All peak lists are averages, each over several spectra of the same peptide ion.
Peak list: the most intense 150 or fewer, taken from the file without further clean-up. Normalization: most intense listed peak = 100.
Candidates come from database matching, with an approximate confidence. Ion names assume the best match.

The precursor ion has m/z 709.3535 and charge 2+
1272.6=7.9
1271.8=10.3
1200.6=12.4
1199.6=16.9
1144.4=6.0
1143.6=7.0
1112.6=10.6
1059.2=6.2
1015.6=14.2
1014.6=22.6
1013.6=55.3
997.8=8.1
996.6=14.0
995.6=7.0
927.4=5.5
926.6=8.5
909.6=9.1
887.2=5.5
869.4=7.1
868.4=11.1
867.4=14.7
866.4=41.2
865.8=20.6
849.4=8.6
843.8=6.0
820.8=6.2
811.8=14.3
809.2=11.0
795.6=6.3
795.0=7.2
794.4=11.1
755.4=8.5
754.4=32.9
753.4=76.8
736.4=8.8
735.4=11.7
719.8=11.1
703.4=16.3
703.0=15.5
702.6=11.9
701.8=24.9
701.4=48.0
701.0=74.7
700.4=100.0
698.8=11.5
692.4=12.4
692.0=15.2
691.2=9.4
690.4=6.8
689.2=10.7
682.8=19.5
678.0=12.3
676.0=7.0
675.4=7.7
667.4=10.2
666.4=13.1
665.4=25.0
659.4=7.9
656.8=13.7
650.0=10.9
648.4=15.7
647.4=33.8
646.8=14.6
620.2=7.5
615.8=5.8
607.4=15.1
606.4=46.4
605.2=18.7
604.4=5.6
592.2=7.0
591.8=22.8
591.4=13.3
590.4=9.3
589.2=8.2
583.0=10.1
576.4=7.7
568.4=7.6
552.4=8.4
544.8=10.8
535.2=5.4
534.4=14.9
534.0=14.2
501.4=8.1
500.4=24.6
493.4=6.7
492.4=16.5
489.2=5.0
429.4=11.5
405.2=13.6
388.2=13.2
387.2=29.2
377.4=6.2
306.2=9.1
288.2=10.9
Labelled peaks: 492.4 y4, 606.4 y5, 753.4 y6, 866.4 y7, 1013.6 y8, 1112.6 y9, 1199.6 y10, 306.2 b3, 552.4 b5, 665.4 b6, 926.6 b8, 1271.8 b11, 735.4 y6-18, 288.2 b3-18, 534.4 b5-18, 647.4 b6-18, 794.4 b7-18, 909.6 b8-17, 387.2 b4-18 or y3-18, 405.2 y3 or b4, 996.6 b9-17 or y8-17, 700.4 p-18^2, 493.4 y4 13C, 607.4 y5 13C, 648.4 b6-18 13C, 666.4 b6 13C, 754.4 y6 13C, 867.4 y7 13C, 927.4 b8 13C, 1014.6 y8 13C, 1200.6 y10 13C
Possible peptides:
1) AFSVFLFNSEEK: secure, 99%
PTMs: none
Chemical formula: C67H96N14O20
Monoisotopic mass: 1416.6925 Da
Stretches of unproven order: A1-F2, S9-E11

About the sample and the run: Source species: Danio rerio. The experiment used CID for fragmentation. Fragment m/z values are accurate only to about 0.5.